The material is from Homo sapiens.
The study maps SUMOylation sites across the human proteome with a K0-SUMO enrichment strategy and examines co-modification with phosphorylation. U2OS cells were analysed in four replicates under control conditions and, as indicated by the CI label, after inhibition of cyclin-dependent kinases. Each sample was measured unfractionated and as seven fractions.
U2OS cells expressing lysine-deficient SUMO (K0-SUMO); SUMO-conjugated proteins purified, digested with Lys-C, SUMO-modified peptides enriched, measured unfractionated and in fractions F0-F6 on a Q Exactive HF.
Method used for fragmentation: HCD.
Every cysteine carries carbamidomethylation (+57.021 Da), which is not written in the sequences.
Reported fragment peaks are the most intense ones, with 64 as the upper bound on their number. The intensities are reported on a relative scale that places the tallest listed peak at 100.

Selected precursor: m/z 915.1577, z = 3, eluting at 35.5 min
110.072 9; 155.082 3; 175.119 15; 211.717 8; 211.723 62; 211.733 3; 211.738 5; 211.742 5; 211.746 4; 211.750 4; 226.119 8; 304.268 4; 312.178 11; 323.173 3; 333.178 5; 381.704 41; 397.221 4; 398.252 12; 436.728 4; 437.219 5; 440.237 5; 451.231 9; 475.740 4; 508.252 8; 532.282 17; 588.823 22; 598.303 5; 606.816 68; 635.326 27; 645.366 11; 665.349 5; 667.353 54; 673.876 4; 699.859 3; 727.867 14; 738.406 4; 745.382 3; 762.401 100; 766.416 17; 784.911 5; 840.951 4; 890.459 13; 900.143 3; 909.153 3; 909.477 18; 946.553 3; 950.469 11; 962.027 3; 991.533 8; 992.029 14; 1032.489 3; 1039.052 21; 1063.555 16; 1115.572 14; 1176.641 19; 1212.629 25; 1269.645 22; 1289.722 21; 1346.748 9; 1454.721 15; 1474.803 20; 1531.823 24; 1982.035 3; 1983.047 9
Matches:
* GALRPGN[Deamidated]GPEILLGQGPPQQPPQQHR, probability 99%
Mods: deamidation on N7
Elemental formula: C119H191N39O36
Monoisotopic mass: 2742.4314 Da
Cleavages seen: 16 of 25
Neutral mass: 2742.451 Da
Fragment annotation: 175.12 (y1), 312.18 (y2), 440.24 (y3), 665.35 (y5), 333.18 (y5(2+)), 762.40 (y6), 381.70 (y6(2+)), 890.46 (y7), 1115.57 (y9), 1212.63 (y10), 606.82 (y10(2+)), 1269.65 (y11), 635.33 (y11(2+)), 1454.72 (y13), 727.87 (y13(2+)), 840.95 (y15(2+)), 1039.05 (y19(2+)), 398.25 (b4), 667.35 (b7), 950.47 (b10), 475.74 (b10(2+)), 1063.56 (b11), 532.28 (b11(2+)), 1176.64 (b12), 588.82 (b12(2+)), 1289.72 (b13), 645.37 (b13(2+)), 1346.75 (b14), 673.88 (b14(2+)), 1474.80 (b15), 1531.82 (b16), 766.42 (b16(2+)), 1982.04 (b20), 991.53 (b20(2+)), 745.38 (y6-17), 437.22 (y7-17(2+)), 598.30 (y10-17(2+)), 909.15 (p-18(3+)), 909.48 (p-17(3+)), 155.08 (internal PG), 226.12 (internal PQ), 323.17 (internal PPQ), 451.23 (internal PPQQ), 110.07 (immonium H), 992.03 (b20(2+) isotope)